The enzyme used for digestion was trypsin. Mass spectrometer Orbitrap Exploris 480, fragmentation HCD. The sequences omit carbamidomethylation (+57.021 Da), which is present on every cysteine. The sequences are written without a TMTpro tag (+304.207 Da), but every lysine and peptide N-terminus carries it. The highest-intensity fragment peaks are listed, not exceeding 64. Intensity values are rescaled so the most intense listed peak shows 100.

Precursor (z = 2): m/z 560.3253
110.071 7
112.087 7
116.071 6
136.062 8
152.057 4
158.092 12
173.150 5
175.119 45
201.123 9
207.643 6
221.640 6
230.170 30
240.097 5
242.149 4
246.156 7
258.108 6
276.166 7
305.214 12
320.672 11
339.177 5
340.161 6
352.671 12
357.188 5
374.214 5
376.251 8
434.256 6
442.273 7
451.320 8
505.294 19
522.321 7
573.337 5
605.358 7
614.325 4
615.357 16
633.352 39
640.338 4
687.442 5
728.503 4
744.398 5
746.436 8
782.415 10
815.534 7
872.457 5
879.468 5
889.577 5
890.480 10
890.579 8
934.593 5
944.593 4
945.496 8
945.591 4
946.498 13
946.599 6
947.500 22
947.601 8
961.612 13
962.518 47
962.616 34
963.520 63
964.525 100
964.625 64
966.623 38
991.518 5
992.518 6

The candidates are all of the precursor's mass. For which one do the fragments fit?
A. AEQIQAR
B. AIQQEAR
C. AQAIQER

The answer is A. b and y ions matched to peaks: 9 for A, 4 for B and 3 for C.

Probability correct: 99%
Peak assignments:
ion	m/z
imm R-NH3	112.087
y1-NH3	158.092
y1	175.119
y2	246.156
cleaved tag	305.214
y3-NH3	357.188
y3	374.214
b1	376.251
b2	505.294
a3	605.358
y5	615.357
b3	633.352
y6	744.398
b4	746.436